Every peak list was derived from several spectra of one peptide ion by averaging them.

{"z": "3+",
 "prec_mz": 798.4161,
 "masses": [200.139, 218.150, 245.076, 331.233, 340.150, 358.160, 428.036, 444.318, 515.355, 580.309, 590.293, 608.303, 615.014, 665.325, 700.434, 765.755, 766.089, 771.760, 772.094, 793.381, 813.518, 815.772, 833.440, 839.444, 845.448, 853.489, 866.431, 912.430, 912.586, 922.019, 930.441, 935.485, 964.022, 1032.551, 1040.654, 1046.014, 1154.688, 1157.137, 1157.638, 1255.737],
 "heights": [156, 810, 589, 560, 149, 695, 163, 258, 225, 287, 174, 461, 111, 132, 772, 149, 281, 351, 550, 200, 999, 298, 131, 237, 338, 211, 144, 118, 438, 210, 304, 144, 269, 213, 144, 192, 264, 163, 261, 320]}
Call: EDLLHGGAHKT[Phospho]NQVLGQALLAK
P(correct): 99%
Modified residues: phosphorylation on T11; Calculated monoisotopic mass: 2392.2264 Da; Source protein: Tryptophan synthase beta chain (trpB, P0A879); Species: Escherichia coli
Peak annotations:
y2-H2O	200.139
y2	218.150
b2	245.076
y3	331.233
b3-H2O	340.150
b3	358.160
y4	444.318
y5	515.355
a5	580.309
b5-H2O	590.293
b5	608.303
b6	665.325
y7	700.434
precursor-H3PO4^3	765.755
precursor-H3PO4^3 M+1	766.089
b8	793.381
y8	813.518
b9-H2O	912.430
y9	912.586
b9	930.441
y10	1040.654
y11	1154.688

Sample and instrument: The sample was sourced from Escherichia coli. Fragmented by HCD.